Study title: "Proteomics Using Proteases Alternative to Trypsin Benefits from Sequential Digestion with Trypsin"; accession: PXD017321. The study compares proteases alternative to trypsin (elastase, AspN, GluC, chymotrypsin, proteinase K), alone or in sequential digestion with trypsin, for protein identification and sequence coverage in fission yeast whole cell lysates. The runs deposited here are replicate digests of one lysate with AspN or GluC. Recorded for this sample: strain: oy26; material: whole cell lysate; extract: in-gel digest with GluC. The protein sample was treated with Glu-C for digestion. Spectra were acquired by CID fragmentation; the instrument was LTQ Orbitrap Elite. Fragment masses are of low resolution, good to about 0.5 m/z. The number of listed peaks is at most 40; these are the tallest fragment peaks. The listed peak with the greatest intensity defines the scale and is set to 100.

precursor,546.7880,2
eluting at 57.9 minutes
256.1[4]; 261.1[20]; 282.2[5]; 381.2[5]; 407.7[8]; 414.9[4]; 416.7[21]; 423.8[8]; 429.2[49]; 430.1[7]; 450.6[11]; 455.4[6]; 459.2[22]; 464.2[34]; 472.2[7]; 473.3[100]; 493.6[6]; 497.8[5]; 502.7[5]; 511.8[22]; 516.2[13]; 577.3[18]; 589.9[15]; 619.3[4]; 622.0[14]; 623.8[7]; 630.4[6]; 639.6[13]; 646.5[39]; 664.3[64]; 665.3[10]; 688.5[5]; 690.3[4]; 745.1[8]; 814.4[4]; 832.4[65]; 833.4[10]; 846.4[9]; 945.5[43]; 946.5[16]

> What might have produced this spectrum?
  VRYSASPALE [secure]

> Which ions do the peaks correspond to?
y2 at 261.1, y4 at 429.2, y5 at 516.2, b2 at 256.1, b5 at 577.3, b6 at 664.3, b7++ at 381.2, b8 at 832.4, b8++ at 416.7, b9 at 945.5, b9++ at 473.3, b8-H2O at 814.4, y4 isotope at 430.1, b6 isotope at 665.3, b8 isotope at 833.4, b9 isotope at 946.5

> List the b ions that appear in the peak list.
b2, b5, b6, b7, b8 and b9.

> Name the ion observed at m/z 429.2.
The ion observed at m/z 429.2 is y4. It represents the last 4 residues (PALE), charge 1+.

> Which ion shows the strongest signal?
The peak at m/z 473.3 is b9++: the first 9 residues (VRYSASPAL), charge 2+.

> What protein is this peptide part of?
Large ribosomal subunit protein uL22A (rpl1701, O14339), residues 2 to 11.